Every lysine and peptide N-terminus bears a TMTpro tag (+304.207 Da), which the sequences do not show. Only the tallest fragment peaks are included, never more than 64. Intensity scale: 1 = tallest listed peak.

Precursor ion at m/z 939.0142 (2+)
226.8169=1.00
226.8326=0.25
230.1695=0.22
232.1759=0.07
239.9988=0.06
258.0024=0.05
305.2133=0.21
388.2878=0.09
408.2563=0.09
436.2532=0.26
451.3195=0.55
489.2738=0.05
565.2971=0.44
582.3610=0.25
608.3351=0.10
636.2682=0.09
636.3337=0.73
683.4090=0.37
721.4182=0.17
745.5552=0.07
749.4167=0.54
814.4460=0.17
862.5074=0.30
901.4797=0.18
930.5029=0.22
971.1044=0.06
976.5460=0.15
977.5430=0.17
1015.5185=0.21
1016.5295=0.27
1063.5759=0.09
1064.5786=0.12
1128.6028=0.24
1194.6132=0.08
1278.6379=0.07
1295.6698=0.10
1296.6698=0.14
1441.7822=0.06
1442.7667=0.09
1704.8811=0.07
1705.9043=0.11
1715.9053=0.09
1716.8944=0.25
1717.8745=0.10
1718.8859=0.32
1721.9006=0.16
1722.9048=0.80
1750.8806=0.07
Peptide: MEAIINSMTMK
Estimated confidence: 99%
Mods: only the fixed ones; Theoretical neutral mass: 1876.0117 Da; Error: +1.1 ppm; Matched intensity: 59%; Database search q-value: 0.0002; Precursor neutral mass: 1876.014 Da; Stretches of unproven order: none
Ion assignments:
- b3, 636.3337
- y1, 451.3195
- b4, 749.4167
- b2, 565.2971
- y3, 683.4090
- b5, 862.5074
- y6+i, 1016.5295
- b1, 436.2532
- y2, 582.3610
- y7, 1128.6028
- p-NH3²⁺, 930.5029
- y6, 1015.5185
- whole tag, 305.2133
- y5, 901.4797
- a4, 721.4182
- y4, 814.4460
- b6+i, 977.5430
- b6, 976.5460
- b9+i, 1296.6698
- a3, 608.3351
- b9, 1295.6698
- a1, 408.2563
- b7, 1063.5759
- b8, 1194.6132
- b9-NH3, 1278.6379
- y10, 1441.7822

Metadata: The digest was prepared with trypsin. What were the spectra measured on? Orbitrap Fusion Lumos.